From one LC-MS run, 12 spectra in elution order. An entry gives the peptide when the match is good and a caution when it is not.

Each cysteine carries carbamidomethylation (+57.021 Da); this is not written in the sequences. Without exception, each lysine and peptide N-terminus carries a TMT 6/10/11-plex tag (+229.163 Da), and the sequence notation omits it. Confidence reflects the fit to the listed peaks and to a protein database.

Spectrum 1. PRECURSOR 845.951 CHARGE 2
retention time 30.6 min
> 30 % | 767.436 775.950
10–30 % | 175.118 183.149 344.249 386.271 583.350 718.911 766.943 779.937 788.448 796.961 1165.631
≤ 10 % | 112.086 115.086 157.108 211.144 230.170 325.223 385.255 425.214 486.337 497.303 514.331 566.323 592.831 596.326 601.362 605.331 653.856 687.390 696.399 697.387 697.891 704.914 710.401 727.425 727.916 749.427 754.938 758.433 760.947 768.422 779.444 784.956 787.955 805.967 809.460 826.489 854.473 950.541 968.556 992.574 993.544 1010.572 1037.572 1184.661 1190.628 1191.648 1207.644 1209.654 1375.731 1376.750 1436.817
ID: RQS[+79.9663]PSPSTRPIR
Reliability: strong
Alternatives: RQSPS[+79.9663]PSTRPIR - very weak
Calculated mass: 1689.8879 Da; From protein: Serine/arginine repetitive matrix protein 1 (SRRM1, Q8IYB3); Residues: 711-722; Taxon: Homo sapiens
Identified fragments (best match): 767.44 [b5-98], 796.96 [precursor-98^2], 583.35 [b3-98], 386.27 [b1], 175.12 [y1], 112.09 [Imm-R-17], 385.26 [y3], 230.17 [intact tag], 1010.57 [y9], 497.30 [b2-17], 514.33 [b2], 993.54 [y9-17], 486.34 [a2], 157.11 [y1-18], 826.49 [y7], 809.46 [y7-17], 1207.64 [y11-98]

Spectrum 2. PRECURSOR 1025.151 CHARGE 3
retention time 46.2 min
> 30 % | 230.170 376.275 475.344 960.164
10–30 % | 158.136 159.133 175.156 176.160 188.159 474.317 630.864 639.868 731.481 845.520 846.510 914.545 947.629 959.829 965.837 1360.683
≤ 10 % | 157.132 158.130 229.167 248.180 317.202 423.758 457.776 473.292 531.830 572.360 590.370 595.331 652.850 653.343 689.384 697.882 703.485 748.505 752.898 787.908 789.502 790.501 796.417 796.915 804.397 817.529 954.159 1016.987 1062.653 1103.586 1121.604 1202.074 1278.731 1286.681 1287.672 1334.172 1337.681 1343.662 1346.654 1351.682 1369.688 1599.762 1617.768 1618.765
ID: SGKNS[+79.9663]QEDS[+79.9663]EDSEDKDVK
Reliability: weak
Alternatives: SGKNS[+79.9663]QEDSEDS[+79.9663]EDKDVK - weak; SGKNSQEDS[+79.9663]EDS[+79.9663]EDKDVK - very weak
From protein: Nuclear ubiquitous casein and cyclin-dependent kinase substrate 1 (NUCKS1, Q9H1E3); Residues: 50-67; Taxon: Homo sapiens
Identified fragments (best match): 230.17 [intact tag], 475.34 [y2], 376.28 [y1], 474.32 [y4^2], 639.87 [y7^2], 845.52 [b4], 731.48 [b3], 630.86 [y7-18^2], 947.63 [y4], 914.55 [b5-98], 590.37 [y3], 317.20 [b1], 703.49 [a3], 531.83 [y5^2], 1062.65 [y5], 796.92 [y10-98^2 M+1], 1286.68 [b8-98], 1278.73 [y7], 796.42 [y10-98^2], 457.78 [b5-98^2], 817.53 [a4], 572.36 [y3-18], 752.90 [y9-18^2]

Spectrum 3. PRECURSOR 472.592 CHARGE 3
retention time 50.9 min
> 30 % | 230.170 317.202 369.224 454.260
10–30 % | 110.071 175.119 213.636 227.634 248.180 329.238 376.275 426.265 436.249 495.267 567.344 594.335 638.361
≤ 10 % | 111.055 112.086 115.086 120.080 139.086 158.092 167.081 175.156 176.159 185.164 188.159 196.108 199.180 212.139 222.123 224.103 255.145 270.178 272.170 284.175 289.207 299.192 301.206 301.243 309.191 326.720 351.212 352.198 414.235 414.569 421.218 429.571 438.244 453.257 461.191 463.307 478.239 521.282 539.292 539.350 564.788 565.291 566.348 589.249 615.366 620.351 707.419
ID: SHLIVTS[+79.9663]PPR
Reliability: strong
Calculated mass: 1414.7537 Da; From protein: Zinc finger protein 395 (ZNF395, Q9H8N7); Residues: 462-471; Taxon: Homo sapiens
Identified fragments: 454.26 [b2], 230.17 [intact tag], 369.22 [y3], 317.20 [b1], 567.34 [b3], 426.27 [a2], 175.12 [y1], 110.07 [Imm-H], 436.25 [b2-18], 638.36 [y6-98], 227.63 [b2^2], 539.35 [a3], 352.20 [y3-17], 289.21 [a1], 272.17 [y2], 255.15 [y2-17], 539.29 [y5-98], 284.18 [b3^2], 438.24 [y4-98], 351.21 [y3-18], 112.09 [Imm-R-17], 158.09 [y1-17]

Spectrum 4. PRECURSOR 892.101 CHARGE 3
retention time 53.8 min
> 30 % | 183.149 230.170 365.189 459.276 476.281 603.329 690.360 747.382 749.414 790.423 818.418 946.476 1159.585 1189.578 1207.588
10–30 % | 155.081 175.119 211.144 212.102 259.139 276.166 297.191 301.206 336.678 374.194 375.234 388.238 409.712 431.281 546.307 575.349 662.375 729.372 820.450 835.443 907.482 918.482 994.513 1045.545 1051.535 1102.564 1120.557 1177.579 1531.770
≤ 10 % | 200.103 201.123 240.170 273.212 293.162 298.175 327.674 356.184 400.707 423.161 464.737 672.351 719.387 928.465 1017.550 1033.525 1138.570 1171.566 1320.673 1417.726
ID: ASASGSGAQVGGPISS[+79.9663]GSSASSVTVTR
Reliability: weak
Alternatives: ASASGSGAQVGGPIS[+79.9663]SGSSASSVTVTR - weak
From protein: Prelamin-A/C (LMNA, P02545); Residues: 598-624; Taxon: Homo sapiens
Identified fragments (best match): 946.48 [b9], 747.38 [b7], 818.42 [b8], 183.15 [PI-28 internal], 1207.59 [y13-98], 1159.59 [b12], 690.36 [b6], 459.28 [b3], 749.41 [y7], 476.28 [y4], 230.17 [intact tag], 603.33 [b5], 790.42 [a8], 546.31 [b4], 907.48 [y9], 175.12 [y1], 1045.55 [b10], 1051.54 [y11], 662.38 [y6], 1102.56 [b11], 918.48 [a9], 276.17 [y2], 1120.56 [y12-98], 155.08 [GP internal], 388.24 [b2], 820.45 [y8], 301.21 [b1], 212.10 [GGP internal], 994.51 [y10], 729.37 [b7-18], 375.23 [y3], 259.14 [y2-17], 1531.77 [y17-98], 211.14 [PI internal], 431.28 [a3], 575.35 [y5], 1017.55 [a10], 1417.73 [y15-98], 719.39 [a7], 201.12 [IS internal], 273.21 [a1], 1033.53 [y11-18], 928.47 [b9-18], 298.18 [PIS internal], 672.35 [b6-18], 200.10 [AQ internal], 1320.67 [y14-98]

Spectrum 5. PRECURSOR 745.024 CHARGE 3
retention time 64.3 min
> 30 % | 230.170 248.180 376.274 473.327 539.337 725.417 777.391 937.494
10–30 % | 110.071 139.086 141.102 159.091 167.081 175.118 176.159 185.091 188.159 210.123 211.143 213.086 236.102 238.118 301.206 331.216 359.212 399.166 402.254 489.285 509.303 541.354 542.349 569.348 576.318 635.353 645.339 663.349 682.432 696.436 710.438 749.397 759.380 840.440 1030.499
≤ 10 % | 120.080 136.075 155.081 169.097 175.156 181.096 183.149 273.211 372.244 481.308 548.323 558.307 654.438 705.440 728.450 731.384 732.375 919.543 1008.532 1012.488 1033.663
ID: ATSSSNPSS[+79.9663]PAPDWYK
Reliability: moderate
Alternatives: ATSSSNPS[+79.9663]SPAPDWYK - very weak
From protein: Transcriptional regulator ATRX (ATRX, P46100); Residues: 1988-2003; Taxon: Homo sapiens
Identified fragments (best match): 230.17 [intact tag], 777.39 [b6], 376.27 [y1], 539.34 [y2], 725.42 [y3], 937.49 [y5], 663.35 [b5], 213.09 [PD internal], 576.32 [b4], 749.40 [a6], 645.34 [b5-18], 301.21 [b1], 159.09 [Imm-W], 840.44 [y4], 167.08 [PS-18 internal], 489.29 [b3], 759.38 [b6-18], 402.25 [b2], 399.17 [PDW internal], 635.35 [a5], 185.09 [PS internal], 141.10 [PA-28 internal], 1030.50 [b9-98], 136.08 [Imm-Y], 169.10 [PA internal], 558.31 [b4-18], 1008.53 [y6], 273.21 [a1], 548.32 [a4]

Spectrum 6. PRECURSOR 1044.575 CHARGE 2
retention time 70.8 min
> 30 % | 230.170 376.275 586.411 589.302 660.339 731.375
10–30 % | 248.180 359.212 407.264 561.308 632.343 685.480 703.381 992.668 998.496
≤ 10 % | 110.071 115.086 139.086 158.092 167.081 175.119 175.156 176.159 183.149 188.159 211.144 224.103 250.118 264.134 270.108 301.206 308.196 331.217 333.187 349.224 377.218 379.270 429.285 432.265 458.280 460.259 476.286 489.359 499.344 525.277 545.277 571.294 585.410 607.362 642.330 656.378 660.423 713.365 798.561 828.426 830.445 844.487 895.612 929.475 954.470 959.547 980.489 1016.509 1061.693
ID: ETEAAPTS[+79.9663]PPIVPLK
Reliability: very strong
Calculated mass: 2087.1321 Da; From protein: KAT8 regulatory NSL complex subunit 1 (KANSL1, Q7Z3B3); Residues: 1075-1089; Taxon: Homo sapiens
Identified fragments: 586.41 [y3], 731.38 [b5], 660.34 [b4], 230.17 [intact tag], 376.28 [y1], 589.30 [b3], 992.67 [y7], 359.21 [b1], 998.50 [b8-98], 685.48 [y4], 407.26 [PPIV internal], 703.38 [a5], 561.31 [a3], 632.34 [a4], 460.26 [b2], 331.22 [a1], 895.61 [y6], 308.20 [PPI internal], 713.37 [b5-18], 1061.69 [y8-98], 489.36 [y2], 571.29 [b3-18], 828.43 [b6], 432.27 [a2], 183.15 [PI-28 internal], 642.33 [b4-18], 211.14 [PI internal], 798.56 [y5], 929.48 [b7]

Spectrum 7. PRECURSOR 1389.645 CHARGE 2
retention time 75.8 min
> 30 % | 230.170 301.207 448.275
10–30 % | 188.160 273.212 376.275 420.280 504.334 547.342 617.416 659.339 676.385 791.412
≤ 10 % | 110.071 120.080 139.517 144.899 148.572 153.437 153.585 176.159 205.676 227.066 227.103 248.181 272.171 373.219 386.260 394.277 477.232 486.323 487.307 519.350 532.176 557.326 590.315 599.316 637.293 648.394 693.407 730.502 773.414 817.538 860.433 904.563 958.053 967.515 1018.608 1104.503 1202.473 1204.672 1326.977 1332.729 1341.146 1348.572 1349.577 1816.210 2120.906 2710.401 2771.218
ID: AFVEDS[+79.9663]EDEDGAGEGGSSLLQK
Reliability: very strong
Calculated mass: 2777.2686 Da; From protein: Protein KRI1 homolog (KRI1, Q8N9T8); Residues: 166-187; Taxon: Homo sapiens
Identified fragments: 230.17 [intact tag], 448.28 [b2], 301.21 [b1], 376.28 [y1], 791.41 [b5], 273.21 [a1], 504.33 [y2], 547.34 [b3], 420.28 [a2], 676.39 [b4], 617.42 [y3], 519.35 [a3], 1332.73 [y12], 1018.61 [y8], 1204.67 [y10], 730.50 [y4], 487.31 [y2-17], 1349.58 [b10-98 M+1], 904.56 [y6], 817.54 [y5], 860.43 [b6-98], 1104.50 [b8-98], 1348.57 [b10-98], 486.32 [y2-18], 648.39 [a4], 1202.47 [b8], 120.08 [Imm-F]

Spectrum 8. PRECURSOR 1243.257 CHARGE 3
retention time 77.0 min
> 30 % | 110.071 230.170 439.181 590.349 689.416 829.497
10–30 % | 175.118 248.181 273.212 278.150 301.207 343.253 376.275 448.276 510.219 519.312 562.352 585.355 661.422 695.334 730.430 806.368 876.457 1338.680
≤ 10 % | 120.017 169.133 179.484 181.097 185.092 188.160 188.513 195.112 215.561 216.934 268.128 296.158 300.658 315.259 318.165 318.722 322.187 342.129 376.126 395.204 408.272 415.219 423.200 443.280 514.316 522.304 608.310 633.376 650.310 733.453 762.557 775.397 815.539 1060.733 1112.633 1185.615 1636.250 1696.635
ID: AFAAVPTSHPPEDAPAQPPT[+79.9663]PGPAAS[+79.9663]PEQLSFR
Reliability: weak
Alternatives: AFAAVPTS[+79.9663]HPPEDAPAQPPTPGPAAS[+79.9663]PEQLSFR - very weak; AFAAVPT[+79.9663]SHPPEDAPAQPPTPGPAAS[+79.9663]PEQLSFR - very weak
From protein: Protein scribble homolog (SCRIB, Q14160); Residues: 1323-1355; Taxon: Homo sapiens
Identified fragments (best match): 689.42 [b5], 590.35 [b4], 230.17 [intact tag], 439.18 [PPED internal], 110.07 [Imm-H], 519.31 [b3], 876.46 [y7], 1338.68 [y13-98], 301.21 [b1], 448.28 [b2], 175.12 [y1], 661.42 [a5], 510.22 [PPEDA internal], 562.35 [a4], 273.21 [a1], 775.40 [b13^2], 342.13 [PED internal], 522.30 [y4], 423.20 [PTSH internal], 376.13 [PPT[+79.9663] internal], 322.19 [y2]

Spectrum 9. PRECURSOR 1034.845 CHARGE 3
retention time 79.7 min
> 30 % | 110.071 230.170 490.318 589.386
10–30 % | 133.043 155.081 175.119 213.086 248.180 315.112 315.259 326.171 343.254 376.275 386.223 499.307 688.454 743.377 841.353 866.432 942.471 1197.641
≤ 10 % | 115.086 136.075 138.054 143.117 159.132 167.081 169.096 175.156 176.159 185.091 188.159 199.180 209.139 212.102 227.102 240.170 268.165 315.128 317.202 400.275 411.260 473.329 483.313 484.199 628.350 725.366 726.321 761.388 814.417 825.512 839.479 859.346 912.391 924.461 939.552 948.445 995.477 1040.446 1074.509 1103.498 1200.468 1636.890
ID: SS[+79.9663]IEDAQCPGLPDLIEENHVVNK
Reliability: very strong
Calculated mass: 3101.5146 Da; From protein: Disks large-associated protein 5 (DLGAP5, Q15398); Residues: 689-711; Taxon: Homo sapiens
Identified fragments: 230.17 [intact tag], 589.39 [y3], 110.07 [Imm-H], 490.32 [y2], 376.28 [y1], 213.09 [PD internal], 743.38 [b5-98], 326.17 [LPD internal], 688.45 [y4], 155.08 [PG internal], 386.22 [b2-98], 315.11 [CPG internal], 499.31 [b3-98], 942.47 [b7-98], 841.35 [b5], 133.04 [Imm-C(cam)], 1197.64 [y8], 825.51 [y5], 1040.45 [b7], 317.20 [b1], 628.35 [b4-98], 939.55 [y6], 912.39 [b6], 814.42 [b6-98], 185.09 [PD-28 internal], 268.17 [PGL internal], 484.20 [b2], 726.32 [b4], 1200.47 [b8], 315.13 [DAQ internal]

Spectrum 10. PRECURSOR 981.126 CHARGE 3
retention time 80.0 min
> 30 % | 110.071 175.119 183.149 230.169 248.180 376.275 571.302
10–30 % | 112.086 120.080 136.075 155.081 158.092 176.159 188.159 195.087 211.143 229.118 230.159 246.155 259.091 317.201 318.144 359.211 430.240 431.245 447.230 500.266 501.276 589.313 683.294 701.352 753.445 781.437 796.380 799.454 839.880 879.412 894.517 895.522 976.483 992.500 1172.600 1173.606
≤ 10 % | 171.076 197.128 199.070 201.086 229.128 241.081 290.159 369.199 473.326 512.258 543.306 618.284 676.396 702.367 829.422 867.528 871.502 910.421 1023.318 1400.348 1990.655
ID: SNS[+79.9663]APLIHGLSDTS[+79.9663]PVFQAEAPSAR
Reliability: moderate
Alternatives: SNS[+79.9663]APLIHGLSDT[+79.9663]SPVFQAEAPSAR - very weak; SNS[+79.9663]APLIHGLS[+79.9663]DTSPVFQAEAPSAR - very weak
From protein: PPP2R1A-PPP2R2A-interacting phosphatase regulator 1 (PABIR1, Q96E09); Residues: 35-59; Taxon: Homo sapiens
Identified fragments (best match): 110.07 [Imm-H], 230.17 [intact tag], 571.30 [b4-98], 175.12 [y1], 183.15 [PL-28 internal], 781.44 [b6-98], 246.16 [y2], 431.25 [b2], 430.24 [y4], 501.28 [y5], 1173.61 [y11 M+1], 500.27 [b3-98], 879.41 [b6], 1172.60 [y11], 976.48 [y9], 317.20 [b1], 120.08 [Imm-F], 701.35 [y7], 195.09 [HG internal], 211.14 [PL internal], 894.52 [b7-98], 158.09 [y1-17], 112.09 [Imm-R-17], 992.50 [b7], 829.42 [y8], 201.09 [AE internal], 197.13 [PV internal], 229.13 [y2-17]

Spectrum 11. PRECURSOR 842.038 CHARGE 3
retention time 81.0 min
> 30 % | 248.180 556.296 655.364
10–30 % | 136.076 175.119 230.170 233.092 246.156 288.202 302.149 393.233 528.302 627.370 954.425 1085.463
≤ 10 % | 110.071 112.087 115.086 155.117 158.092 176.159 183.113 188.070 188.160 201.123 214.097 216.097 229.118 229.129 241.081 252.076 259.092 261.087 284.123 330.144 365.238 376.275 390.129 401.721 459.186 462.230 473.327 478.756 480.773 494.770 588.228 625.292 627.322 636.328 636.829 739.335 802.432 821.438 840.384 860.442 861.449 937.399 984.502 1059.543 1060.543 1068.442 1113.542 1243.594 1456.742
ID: YYVPS[+79.9663]YEEVMNTNYSEAR
Reliability: very strong
Calculated mass: 2523.0868 Da; From protein: Transmembrane protein 51 (TMEM51, Q9NW97); Residues: 129-146; Taxon: Homo sapiens
Identified fragments: 655.36 [b3], 556.30 [b2], 393.23 [b1], 230.17 [intact tag], 175.12 [y1], 246.16 [y2], 136.08 [Imm-Y], 627.37 [a3], 954.43 [y8], 1085.46 [y9], 528.30 [a2], 739.34 [y6], 821.44 [b5-98], 840.38 [y7], 158.09 [y1-17], 625.29 [y5], 462.23 [y4], 259.09 [EE internal], 1068.44 [y9-17], 216.10 [NT internal], 937.40 [y8-17], 201.12 [EV-28 internal], 241.08 [EE-18 internal], 365.24 [a1], 1113.54 [b7-98], 984.50 [b6-98], 229.12 [EV internal], 229.13 [y2-17], 112.09 [Imm-R-17]

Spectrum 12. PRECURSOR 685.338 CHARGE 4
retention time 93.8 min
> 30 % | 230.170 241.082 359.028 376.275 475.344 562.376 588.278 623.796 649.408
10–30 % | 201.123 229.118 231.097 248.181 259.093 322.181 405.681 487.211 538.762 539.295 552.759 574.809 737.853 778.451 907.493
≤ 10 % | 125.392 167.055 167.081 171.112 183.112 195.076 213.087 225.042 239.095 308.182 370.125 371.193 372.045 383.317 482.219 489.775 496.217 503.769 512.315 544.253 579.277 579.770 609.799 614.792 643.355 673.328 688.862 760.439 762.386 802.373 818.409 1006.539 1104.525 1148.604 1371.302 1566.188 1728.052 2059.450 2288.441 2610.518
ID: RGS[+79.9663]MSYLAAVEEEVEESSVK
Reliability: strong
Alternatives: RGSMS[+79.9663]YLAAVEEEVEESSVK - very weak
Calculated mass: 2737.3287 Da; From protein: Nesprin-2 (SYNE2, Q8WXH0); Residues: 4106-4125; Taxon: Homo sapiens
Identified fragments (best match): 376.28 [y1], 588.28 [b8^2], 623.80 [b9^2], 649.41 [y4], 475.34 [y2], 241.08 [EE-18 internal], 230.17 [intact tag], 562.38 [y3], 487.21 [b6-18^2], 552.76 [b7^2], 574.81 [b9-98^2], 259.09 [EE internal], 405.68 [b5-18^2], 539.30 [b8-98^2], 229.12 [VE internal], 778.45 [y5], 737.85 [b11^2], 231.10 [EE-28 internal], 322.18 [b4-98^2], 201.12 [VE-28 internal], 907.49 [y6], 496.22 [b6^2], 1148.60 [b9-98], 1006.54 [b7-98], 643.36 [b4-98], 503.77 [b7-98^2], 512.32 [b3-98], 673.33 [b10^2], 688.86 [b11-98^2], 614.79 [b9-18^2], 579.28 [b8-18^2], 579.77 [b8-17^2], 371.19 [AAVE internal], 760.44 [y5-18], 171.11 [AV internal], 802.37 [b12^2]

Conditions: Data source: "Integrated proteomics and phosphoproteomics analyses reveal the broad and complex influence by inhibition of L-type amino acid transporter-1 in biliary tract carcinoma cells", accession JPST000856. Sample species: Homo sapiens. Recorded for this sample: strain: KKU-213; material: biliary tract cancer cells; extract: IMAC phosphopeptide enrichment. Enzyme: trypsin. The mass spectrometer was Q Exactive.